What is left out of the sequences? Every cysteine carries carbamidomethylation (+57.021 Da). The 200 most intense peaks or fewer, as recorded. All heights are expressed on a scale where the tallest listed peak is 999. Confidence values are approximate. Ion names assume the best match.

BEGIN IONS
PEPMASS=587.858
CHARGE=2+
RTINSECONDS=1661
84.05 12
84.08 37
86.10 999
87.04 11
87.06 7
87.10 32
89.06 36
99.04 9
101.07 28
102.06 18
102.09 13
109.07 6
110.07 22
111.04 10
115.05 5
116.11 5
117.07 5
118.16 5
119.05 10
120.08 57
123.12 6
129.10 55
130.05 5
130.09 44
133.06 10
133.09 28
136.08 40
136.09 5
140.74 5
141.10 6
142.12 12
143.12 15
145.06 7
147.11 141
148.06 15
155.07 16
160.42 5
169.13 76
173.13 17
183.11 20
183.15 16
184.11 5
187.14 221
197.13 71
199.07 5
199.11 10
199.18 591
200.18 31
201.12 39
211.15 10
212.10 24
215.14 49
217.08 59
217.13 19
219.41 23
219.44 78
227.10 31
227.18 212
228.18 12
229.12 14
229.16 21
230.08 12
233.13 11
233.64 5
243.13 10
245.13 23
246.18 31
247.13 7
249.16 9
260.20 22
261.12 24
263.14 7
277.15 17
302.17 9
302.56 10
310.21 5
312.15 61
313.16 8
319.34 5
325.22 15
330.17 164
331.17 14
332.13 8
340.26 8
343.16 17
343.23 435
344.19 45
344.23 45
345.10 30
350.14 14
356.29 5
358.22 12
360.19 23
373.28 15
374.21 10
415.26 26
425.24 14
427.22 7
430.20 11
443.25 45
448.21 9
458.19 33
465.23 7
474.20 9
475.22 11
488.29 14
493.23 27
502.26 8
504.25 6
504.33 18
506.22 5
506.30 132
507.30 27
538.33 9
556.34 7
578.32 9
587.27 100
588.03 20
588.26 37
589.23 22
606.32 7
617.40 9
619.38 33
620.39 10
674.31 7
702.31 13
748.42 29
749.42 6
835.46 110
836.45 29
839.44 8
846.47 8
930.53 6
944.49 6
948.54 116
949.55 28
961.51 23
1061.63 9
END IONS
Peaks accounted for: 84.05 (immonium E-H2O) | 84.08 (immonium K-NH3) | 86.10 (immonium L/I) | 87.10 (immonium L/I isotope) | 102.06 (immonium E) | 129.10 (y1-H2O) | 130.09 (y1-NH3) | 136.08 (immonium Y) | 147.11 (y1) | 169.13 (internal PV-CO) | 173.13 (internal IS-CO) | 183.11 (internal IS-H2O) | 197.13 (internal PV) | 199.07 (internal SE-H2O) | 199.18 (a2) | 200.18 (a2 isotope) | 201.12 (internal IS) | 215.14 (internal EI-CO) | 217.08 (internal SE) | 227.18 (b2) | 228.18 (b2 isotope) | 229.16 (y2-NH3) | 233.13 (internal YP-CO) | 243.13 (internal EI) | 246.18 (y2) | 249.16 (internal IY-CO) | 261.12 (internal YP) | 277.15 (internal IY) | 312.15 (internal ISE-H2O) | 313.16 (internal ISE-H2O isotope) | 325.22 (y3-H2O) | 330.17 (internal ISE) | 331.17 (internal ISE isotope) | 340.26 (b3) | 343.23 (y3) | 360.19 (internal YPV) | 374.21 (internal IYP) | 443.25 (internal IISE) | 488.29 (y4-H2O) | 493.23 (internal SEIY) | 506.30 (y4) | 507.30 (y4 isotope) | 556.34 (b5) | 619.38 (y5) | 620.39 (y5 isotope) | 748.42 (y6) | 835.46 (y7) | 930.53 (y8-H2O) | 948.54 (y8) | 949.55 (y8 isotope) | 1061.63 (y9)
Shortlist:
- LIISEIYPVK (99%)
Modified residues: none
Molecular formula: C57H95N11O15
Calculated monoisotopic mass: 1173.7009 Da
Share of listed intensity explained: 72%
Bond coverage: 9 of 9
From protein: Receptor for activated c kinase (PF3D7_0826700, Q8IBA0)
Location: 274-283
Taxon: Plasmodium falciparum
Precursor neutral mass: 1173.701 Da

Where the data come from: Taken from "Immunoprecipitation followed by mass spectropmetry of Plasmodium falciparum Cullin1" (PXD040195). The sample was taken from Plasmodium falciparum 3D7. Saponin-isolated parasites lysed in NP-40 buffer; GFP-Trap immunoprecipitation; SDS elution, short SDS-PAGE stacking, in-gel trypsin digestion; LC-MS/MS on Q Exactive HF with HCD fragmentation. Recorded for this sample: material: parasite lysate (asexual erythrocytic stages); genotype: GFP-expressing control; treatment: GFP-Trap immunoprecipitation; time: asynchronous culture; medium: RPMI 1640-albumax with human erythrocytes; extract: GFP-Trap eluate, in-gel tryptic digest. Proteolysis: trypsin. How were the spectra acquired? On Q Exactive HF, using HCD.